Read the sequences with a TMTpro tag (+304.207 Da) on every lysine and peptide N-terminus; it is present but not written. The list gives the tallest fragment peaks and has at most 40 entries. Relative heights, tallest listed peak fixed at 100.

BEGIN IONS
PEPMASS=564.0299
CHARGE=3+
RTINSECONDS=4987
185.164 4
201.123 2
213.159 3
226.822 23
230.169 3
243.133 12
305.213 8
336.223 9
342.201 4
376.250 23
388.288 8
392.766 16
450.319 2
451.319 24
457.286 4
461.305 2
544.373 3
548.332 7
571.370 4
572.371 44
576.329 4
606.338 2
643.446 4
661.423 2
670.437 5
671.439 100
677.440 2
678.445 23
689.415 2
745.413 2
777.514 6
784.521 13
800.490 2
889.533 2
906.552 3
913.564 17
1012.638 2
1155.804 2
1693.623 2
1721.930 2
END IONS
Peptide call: APVVIEVLNK [99%]
Formula: C66[13C]14H138N14[15N]4O20
Calculated mass: 1689.0686 Da
Explained intensity: 76%
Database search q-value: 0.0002
Source protein: Activator of Hsp90 ATPase homologue 1/2-like C-terminal domain-containing protein (Bd3635, Q6MHB5)
Protein's organism: Bdellovibrio bacteriovorus
Order not fixed by the main ion series: P2-V3, L8-N9
Peak labels: 185.16 is int(VI-CO), 213.16 is int(VI), 243.13 is int(IE), 305.21 is intact tag, 342.20 is int(VIE), 376.25 is b1, 451.32 is y1, 544.37 is a3, 548.33 is y2-NH3, 572.37 is b3, 643.45 is a4, 661.42 is y3-NH3, 671.44 is b4, 678.45 is y3, 777.51 is y4, 784.52 is b5, 889.53 is y5-NH3, 906.55 is y5, 913.56 is b6, 1012.64 is b7

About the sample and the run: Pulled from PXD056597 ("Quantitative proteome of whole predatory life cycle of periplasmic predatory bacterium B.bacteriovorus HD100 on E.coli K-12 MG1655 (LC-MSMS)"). The sample is from Bdellovibrio bacteriovorus HD100. Recorded for this sample: strain: HD100 and K-12 MG1655; material: cell pellet; genotype: wild type; medium: Ca/HEPES buffer. Peptides were produced with trypsin as the protease. The instrument in this experiment was Orbitrap Fusion Lumos.